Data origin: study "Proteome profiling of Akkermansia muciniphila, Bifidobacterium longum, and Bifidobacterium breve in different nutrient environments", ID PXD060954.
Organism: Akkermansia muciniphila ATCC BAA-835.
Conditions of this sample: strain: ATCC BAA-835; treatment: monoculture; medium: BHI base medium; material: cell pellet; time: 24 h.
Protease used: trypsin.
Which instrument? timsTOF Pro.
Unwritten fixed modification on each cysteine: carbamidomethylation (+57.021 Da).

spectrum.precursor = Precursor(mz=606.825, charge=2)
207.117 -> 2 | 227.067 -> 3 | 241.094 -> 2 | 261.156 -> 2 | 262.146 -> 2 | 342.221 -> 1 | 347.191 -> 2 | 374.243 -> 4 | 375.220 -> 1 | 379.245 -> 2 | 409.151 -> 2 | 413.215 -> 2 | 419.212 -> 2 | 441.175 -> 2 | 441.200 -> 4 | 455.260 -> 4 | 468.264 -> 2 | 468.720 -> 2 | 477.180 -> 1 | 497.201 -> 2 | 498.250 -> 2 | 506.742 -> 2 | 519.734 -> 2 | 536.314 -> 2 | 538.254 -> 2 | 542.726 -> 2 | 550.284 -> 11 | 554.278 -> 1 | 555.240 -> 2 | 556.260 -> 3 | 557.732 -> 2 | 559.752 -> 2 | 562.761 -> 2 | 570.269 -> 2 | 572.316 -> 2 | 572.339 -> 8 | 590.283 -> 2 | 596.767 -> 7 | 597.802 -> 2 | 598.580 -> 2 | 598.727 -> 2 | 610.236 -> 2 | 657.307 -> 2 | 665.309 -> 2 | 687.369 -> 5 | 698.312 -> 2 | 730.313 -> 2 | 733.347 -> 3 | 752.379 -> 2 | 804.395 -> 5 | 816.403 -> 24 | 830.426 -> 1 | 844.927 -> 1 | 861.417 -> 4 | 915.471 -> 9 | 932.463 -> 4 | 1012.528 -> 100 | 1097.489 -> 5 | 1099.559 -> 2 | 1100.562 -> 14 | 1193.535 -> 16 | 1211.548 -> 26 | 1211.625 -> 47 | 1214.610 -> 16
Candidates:
1. ISPVEDPTLNK (prob. 0.99)
PTMs: none
Explained intensity: 44%
Cleavages seen: 8 of 10
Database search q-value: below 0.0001
Source protein: Prepilin-type N-terminal cleavage/methylation domain-containing protein (Amuc_0563, B2UPC3)
Observed mass: 1211.635 Da
Identified fragments: y2 (261.16), y3 (374.24), y5 (572.34), y6 (687.37), y7 (816.40), y8 (915.47), y9 (1012.53), y10 (1099.56), y10²⁺ (550.28), y9-NH3²⁺ (498.25), PVED internal (441.20), PVEDP internal (538.25)